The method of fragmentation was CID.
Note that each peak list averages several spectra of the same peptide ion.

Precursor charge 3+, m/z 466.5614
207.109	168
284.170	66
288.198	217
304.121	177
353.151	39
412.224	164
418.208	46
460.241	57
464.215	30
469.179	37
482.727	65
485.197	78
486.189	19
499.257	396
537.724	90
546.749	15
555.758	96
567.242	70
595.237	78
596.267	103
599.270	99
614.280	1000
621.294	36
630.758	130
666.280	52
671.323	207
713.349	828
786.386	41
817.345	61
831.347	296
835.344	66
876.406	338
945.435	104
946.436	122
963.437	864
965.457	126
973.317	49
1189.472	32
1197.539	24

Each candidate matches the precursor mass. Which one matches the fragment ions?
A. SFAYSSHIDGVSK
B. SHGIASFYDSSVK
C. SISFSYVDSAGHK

Chosen: C (SISFSYVDSAGHK). How many b and y ions does each candidate match? 1 for A, 0 for B and 10 for C.

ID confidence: 99%
Marked peaks: y2 (284.170), y4 (412.224), y5 (499.257), y6 (614.280), y7 (713.349), y8 (876.406), y9 (963.437), y10²⁺ (555.758), y11 (1197.539), y11²⁺ (599.270), y6-H2O (596.267), y9-H2O (945.435), y10-H2O²⁺ (546.749), int SAGH (353.151), int SFSY (485.197), y9-H2O 13C (946.436)